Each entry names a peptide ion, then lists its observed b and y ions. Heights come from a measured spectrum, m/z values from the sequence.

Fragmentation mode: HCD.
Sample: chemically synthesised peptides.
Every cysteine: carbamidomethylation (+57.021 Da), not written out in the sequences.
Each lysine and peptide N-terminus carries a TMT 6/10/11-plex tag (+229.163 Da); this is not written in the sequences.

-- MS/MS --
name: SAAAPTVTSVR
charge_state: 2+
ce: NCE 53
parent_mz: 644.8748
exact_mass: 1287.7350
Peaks
175.119; 609 [y1]
274.187; 100 [y2]
281.171; 30 [y5^2]
317.202; 490 [b1]
361.219; 60 [y3]
388.239; 659 [b2]
459.276; 999 [b3]
462.267; 40 [y4]
530.314; 969 [b4]
561.336; 30 [y5]
627.366; 50 [b5]
662.383; 10 [y6]
728.414; 130 [b6]
759.436; 30 [y7]
827.482; 10 [b7]
830.473; 20 [y8]
972.547; 10 [y10]

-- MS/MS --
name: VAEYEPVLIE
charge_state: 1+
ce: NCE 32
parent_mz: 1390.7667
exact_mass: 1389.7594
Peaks
329.239; 140 [b1]
400.276; 120 [b2]
529.318; 390 [b3]
570.350; 50 [y5]
692.382; 330 [b4]
821.424; 999 [b5]
918.477; 230 [b6]
1017.545; 380 [b7]
1130.630; 380 [b8]
1243.714; 140 [b9]

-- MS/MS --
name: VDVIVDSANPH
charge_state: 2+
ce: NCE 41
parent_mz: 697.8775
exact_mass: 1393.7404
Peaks
156.077; 999 [y1]
253.130; 480 [y2]
329.239; 130 [b1]
367.172; 10 [y3]
444.266; 629 [b2]
525.242; 10 [y5]
543.334; 559 [b3]
656.418; 569 [b4]
755.486; 160 [b5]
870.513; 300 [b6]
957.545; 110 [b7]
1028.583; 40 [b8]
1142.625; 50 [b9]

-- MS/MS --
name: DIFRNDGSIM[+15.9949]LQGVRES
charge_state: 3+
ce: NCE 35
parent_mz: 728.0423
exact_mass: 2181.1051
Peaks
345.197; 193 [b1]
381.229; 97 [b4^2]
391.194; 48 [y3]
438.250; 48 [b5^2]
458.281; 81 [b2]
490.262; 16 [y4]
495.764; 999 [b6^2]
524.275; 32 [b7^2]
547.283; 129 [y5]
567.791; 97 [b8^2]
568.292; 48 [y10^2]
605.350; 81 [b3]
624.333; 129 [b9^2]
675.342; 113 [y6]
697.850; 113 [b10^2]
754.392; 32 [b11^2]
788.426; 145 [y7]
818.422; 32 [b12^2]
846.932; 32 [b13^2]
919.465; 32 [y16^2]
935.461; 32 [y8]
1192.599; 64 [y11]

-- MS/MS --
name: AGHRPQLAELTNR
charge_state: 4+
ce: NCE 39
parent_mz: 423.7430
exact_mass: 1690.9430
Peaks
175.119; 260 [y1]
195.608; 20 [y3^2]
217.801; 10 [b4^3]
248.147; 30 [b3^2]
250.152; 20 [b5^3]
289.162; 200 [y2]
292.838; 190 [b6^3]
301.207; 60 [b1]
326.198; 160 [b4^2]
330.533; 20 [b7^3]
358.229; 80 [b2]
374.724; 100 [b5^2]
390.210; 609 [y3]
438.754; 999 [b6^2]
495.288; 350 [b3]
503.294; 320 [y4]
530.814; 230 [b8^2]
595.336; 230 [b9^2]
632.336; 200 [y5]
651.389; 20 [b4]
703.373; 50 [y6]
876.500; 20 [b6]

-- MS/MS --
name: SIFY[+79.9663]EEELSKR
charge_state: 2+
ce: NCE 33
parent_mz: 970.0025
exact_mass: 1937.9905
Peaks
175.119; 899 [y1]
317.202; 999 [b1]
430.286; 919 [b2]
532.377; 150 [y2]
577.355; 410 [b3]
619.409; 260 [y3]
732.493; 500 [y4]
811.905; 190 [y10^2]
820.384; 230 [b4]
861.536; 430 [y5]
882.947; 280 [b10^2]
949.427; 220 [b5]
990.578; 330 [y6]
1119.621; 180 [y7]
1207.512; 330 [b7]
1320.596; 210 [b8]
1509.719; 310 [y9]

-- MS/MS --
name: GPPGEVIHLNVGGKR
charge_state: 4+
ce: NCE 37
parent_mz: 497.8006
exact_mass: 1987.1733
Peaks
175.119; 40 [y1]
287.192; 170 [b1]
323.714; 20 [y4^2]
370.563; 360 [y8^3]
373.248; 20 [y5^2]
384.244; 90 [b2]
408.258; 60 [y9^3]
430.269; 200 [y6^2]
441.280; 30 [y10^3]
484.295; 10 [y11^3]
486.811; 599 [y7^2]
508.790; 30 [b8^2]
535.653; 30 [y13^3]
538.319; 250 [b4]
555.341; 999 [y8^2]
565.332; 20 [b9^2]
568.004; 30 [y14^3]
611.883; 420 [y9^2]
622.353; 20 [b10^2]
646.420; 30 [y4]
661.417; 110 [y10^2]
667.361; 689 [b5]
725.938; 30 [y11^2]
745.488; 20 [y5]
754.449; 70 [y12^2]
766.430; 330 [b6]
802.975; 60 [y13^2]
851.502; 20 [y14^2]
859.531; 70 [y6]
879.514; 120 [b7]
972.615; 50 [y7]
1109.674; 10 [y8]

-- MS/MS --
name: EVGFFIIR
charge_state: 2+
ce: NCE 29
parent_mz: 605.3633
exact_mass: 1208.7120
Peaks
175.119; 999 [y1]
288.203; 50 [y2]
359.213; 430 [b1]
401.287; 20 [y3]
458.281; 170 [b2]
515.303; 70 [b3]
548.355; 20 [y4]
662.371; 390 [b4]
695.424; 50 [y5]
752.445; 280 [y6]
809.440; 849 [b5]
851.514; 430 [y7]
922.524; 989 [b6]
1035.608; 519 [b7]

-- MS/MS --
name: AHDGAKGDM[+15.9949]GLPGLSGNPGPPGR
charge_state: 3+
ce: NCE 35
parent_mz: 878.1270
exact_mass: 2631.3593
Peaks
175.119; 90 [y1]
301.207; 180 [b1]
329.193; 30 [y3]
426.246; 110 [y4]
438.266; 110 [b2]
483.267; 30 [y5]
519.808; 120 [b6^2]
548.319; 40 [b7^2]
553.293; 569 [b3]
580.320; 290 [y6]
605.833; 709 [b8^2]
679.350; 40 [b9^2]
681.352; 50 [b5]
694.363; 40 [y7]
707.861; 120 [b10^2]
751.385; 120 [y8]
764.403; 290 [b11^2]
838.417; 150 [y9]
841.440; 40 [b13^2]
897.982; 30 [b14^2]
951.501; 60 [y10]
976.515; 30 [y18^2]
1008.522; 509 [y11]
1027.031; 80 [b17^2]
1040.544; 130 [y20^2]
1098.057; 20 [y21^2]
1104.068; 30 [b19^2]
1105.575; 999 [y12]
1166.587; 40 [y22^2]
1210.658; 40 [b8]
1218.659; 40 [y13]
1229.631; 70 [b22^2]
1275.680; 100 [y14]
1422.716; 60 [y15]

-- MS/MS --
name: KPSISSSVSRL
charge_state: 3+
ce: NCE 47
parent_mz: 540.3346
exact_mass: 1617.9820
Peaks
132.102; 130 [y1]
288.203; 130 [y2]
294.218; 729 [b1^2]
342.744; 120 [b2^2]
375.235; 170 [y3]
386.260; 939 [b3^2]
442.802; 390 [b4^2]
474.303; 140 [y4]
486.318; 759 [b5^2]
529.834; 769 [b6^2]
561.336; 240 [y5]
573.350; 739 [b7^2]
587.428; 470 [b1]
622.884; 150 [b8^2]
648.367; 220 [y6]
666.400; 180 [b9^2]
735.400; 549 [y7]
848.484; 170 [y8]
935.516; 190 [y9]
1032.568; 999 [y10]

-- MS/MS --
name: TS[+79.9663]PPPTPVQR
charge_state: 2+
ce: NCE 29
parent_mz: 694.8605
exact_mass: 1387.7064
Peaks
175.119; 100 [y1]
303.178; 10 [y2]
331.218; 70 [b1]
402.246; 20 [y3]
446.256; 10 [y8^2]
498.216; 460 [b2]
499.299; 50 [y4]
697.399; 30 [y6]
794.452; 40 [y7]
890.422; 20 [b6]
891.505; 999 [y8]
1086.543; 10 [b8]
1214.602; 20 [b9]